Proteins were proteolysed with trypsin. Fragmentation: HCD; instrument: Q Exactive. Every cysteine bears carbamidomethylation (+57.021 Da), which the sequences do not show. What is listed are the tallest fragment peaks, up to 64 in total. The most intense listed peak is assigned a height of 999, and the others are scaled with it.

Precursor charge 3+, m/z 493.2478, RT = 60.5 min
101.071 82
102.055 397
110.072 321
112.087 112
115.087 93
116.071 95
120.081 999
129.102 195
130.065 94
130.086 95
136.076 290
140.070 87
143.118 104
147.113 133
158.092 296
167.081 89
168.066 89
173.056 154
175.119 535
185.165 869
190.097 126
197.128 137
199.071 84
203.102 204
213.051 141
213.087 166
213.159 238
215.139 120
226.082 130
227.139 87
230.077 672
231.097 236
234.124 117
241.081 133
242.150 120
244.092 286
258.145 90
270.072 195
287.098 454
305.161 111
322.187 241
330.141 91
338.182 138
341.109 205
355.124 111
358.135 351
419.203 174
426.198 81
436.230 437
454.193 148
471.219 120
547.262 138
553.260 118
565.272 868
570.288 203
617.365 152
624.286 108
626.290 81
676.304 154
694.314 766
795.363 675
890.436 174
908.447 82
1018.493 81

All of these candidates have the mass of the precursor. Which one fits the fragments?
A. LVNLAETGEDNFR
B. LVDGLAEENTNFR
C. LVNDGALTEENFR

LVNDGALTEENFR, listed as C. Matches among the b and y ions: 4 for A, 5 for B and 9 for C.

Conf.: secure, 99%
Assigned peaks:
y1	175.119
y2	322.187
y3	436.230
y4	565.272
y5	694.314
y6	795.363
y7	908.447
b2	213.159
b6	570.288
y1-NH3	158.092
y2-NH3	305.161
y3-NH3	419.203
y4-H2O	547.262
y5-H2O	676.304
y7-H2O	890.436
y9-H2O	1018.493
y11-H2O²⁺	624.286
b6-NH3	553.260
a2	185.165
internal DG	173.056
internal LT-H2O	197.128
internal TE-CO	203.102
internal TE-H2O	213.087
internal LT	215.139
internal EN-H2O	226.082
internal ND	230.077
internal TE	231.097
internal GAL	242.150
internal EN	244.092
internal NDG	287.098
internal NDGA	358.135
immonium E	102.055
immonium R-NH3	112.087
immonium F	120.081